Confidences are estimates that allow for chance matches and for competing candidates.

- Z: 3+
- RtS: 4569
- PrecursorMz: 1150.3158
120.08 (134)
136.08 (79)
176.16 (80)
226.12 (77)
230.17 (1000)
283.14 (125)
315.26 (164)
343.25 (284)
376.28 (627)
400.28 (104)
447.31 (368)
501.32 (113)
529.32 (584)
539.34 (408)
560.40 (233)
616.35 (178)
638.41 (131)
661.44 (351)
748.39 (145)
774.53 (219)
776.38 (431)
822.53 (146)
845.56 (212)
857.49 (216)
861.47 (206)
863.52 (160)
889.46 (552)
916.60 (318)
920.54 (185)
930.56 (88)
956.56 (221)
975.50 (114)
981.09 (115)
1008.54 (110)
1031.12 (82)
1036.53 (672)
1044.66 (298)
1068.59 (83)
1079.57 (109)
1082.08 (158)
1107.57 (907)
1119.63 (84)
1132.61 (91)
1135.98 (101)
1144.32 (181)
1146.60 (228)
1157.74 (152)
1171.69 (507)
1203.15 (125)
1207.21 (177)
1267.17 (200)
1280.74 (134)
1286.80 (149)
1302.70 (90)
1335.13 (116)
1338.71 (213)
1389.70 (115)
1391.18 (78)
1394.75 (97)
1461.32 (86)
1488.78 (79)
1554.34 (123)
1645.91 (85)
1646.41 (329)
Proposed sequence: [TMT6plex]-LGESC[Carbamidomethyl]IFAPANVTSEK[TMT6plex]EIQAALTLAK[TMT6plex] (confidence 99%)
Mods: a TMT 6/10/11-plex tag on the N-terminus, carbamidomethylation on C5, a TMT 6/10/11-plex tag on K16 and a TMT 6/10/11-plex tag on K26; Molecular formula: C145[13C]12H261N34[15N]3O46S; Calculated monoisotopic mass: 3447.9256 Da; Precursor error: -0.0 ppm; Explained intensity: 78%; Backbone bonds with an ion: 22 of 25; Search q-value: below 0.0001
Identified fragments: imm F (120.08), whole tag (230.17), PAN internal (283.14), a1 (315.26), b1 (343.25), y1 (376.28), b2 (400.28), y2 (447.31), a3 (501.32), b3 (529.32), y3 (560.40), b4 (616.35), y4 (661.44), a5 (748.39), y5 (774.53), b5 (776.38), y11^2 (822.53), y6 (845.56), a6 (861.47), b6 (889.46), y7 (916.60), y13^2 (930.56), y14^2 (981.09), a7 (1008.54), b7 (1036.53), y8 (1044.66), a8 (1079.57), b16^2 (1082.08), b8 (1107.57), precursor-H2O^3 (1144.32), b17^2 (1146.60), y9 (1157.74), y18^2 (1171.69), b18^2 (1203.15), y19^2 (1207.21), b19^2 (1267.17), y20^2 (1280.74), y10 (1286.80), b20^2 (1302.70), b11 (1389.70), b22^2 (1394.75), b12 (1488.78)

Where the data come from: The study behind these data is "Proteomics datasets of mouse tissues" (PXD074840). Sample organism: Mus musculus. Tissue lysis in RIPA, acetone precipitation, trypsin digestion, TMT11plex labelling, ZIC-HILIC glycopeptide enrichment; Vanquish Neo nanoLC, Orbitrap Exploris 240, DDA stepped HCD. Recorded for this sample: strain: C57BL/6N; sex: male and female mixed in TMT set. Digestion was done with trypsin. For these measurements the instrument was Orbitrap Exploris 240 and fragmentation was done by HCD.